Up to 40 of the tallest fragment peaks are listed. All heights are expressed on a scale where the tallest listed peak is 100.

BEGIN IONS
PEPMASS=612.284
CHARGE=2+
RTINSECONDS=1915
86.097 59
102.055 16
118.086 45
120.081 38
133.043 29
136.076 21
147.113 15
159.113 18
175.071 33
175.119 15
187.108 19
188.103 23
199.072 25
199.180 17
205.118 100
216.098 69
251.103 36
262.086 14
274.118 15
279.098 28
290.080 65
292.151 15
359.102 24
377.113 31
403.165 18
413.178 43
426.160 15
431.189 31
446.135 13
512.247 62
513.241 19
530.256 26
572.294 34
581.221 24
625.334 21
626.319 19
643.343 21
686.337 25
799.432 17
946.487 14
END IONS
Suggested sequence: NTNTVIC[Carbamidomethyl]ESSV (confidence 0.99)
Elemental formula: C48H82N14O21S | Calculated monoisotopic mass: 1222.5500 Da | Share of listed intensity explained: 71% | Backbone bonds with an ion: 7 of 10 | Protein match: C-type lectin domain-containing protein (PSYICH_LOCUS7453, A0A9P0CV82) | Location: 156-166 | Protein's organism: Psylliodes chrysocephalus | Measured neutral mass: 1222.553 Da | Order not fixed by the main ion series: N1-T2, N3-T4, C7-E8
Ions assigned: y1 at 118.086, y2 at 205.118, y3 at 292.151, y5 at 581.221, b2 at 216.098, b4 at 431.189, b5 at 530.256, b6 at 643.343, y2-H2O at 187.108, b2-NH3 at 199.072, b4-H2O at 413.178, b5-H2O at 512.247, b6-H2O at 625.334, b6-NH3 at 626.319, a2 at 188.103, internal-SS at 175.071, internal-C[Carbamidomethyl]E-CO at 262.086, internal-C[Carbamidomethyl]E at 290.080, internal-C[Carbamidomethyl]ES-H2O at 359.102, internal-C[Carbamidomethyl]ES at 377.113, internal-IC[Carbamidomethyl]E at 403.165, imm L/I at 86.097, imm E at 102.055, imm C(cam) at 133.043

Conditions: Species sampled: Psylliodes chrysocephalus. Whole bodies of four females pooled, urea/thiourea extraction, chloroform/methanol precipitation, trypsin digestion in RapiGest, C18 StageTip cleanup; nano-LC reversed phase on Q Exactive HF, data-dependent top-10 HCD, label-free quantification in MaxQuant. The sample: material: whole body, adult females (pool of 4). Enzymatic digestion was performed using trypsin. These are HCD spectra.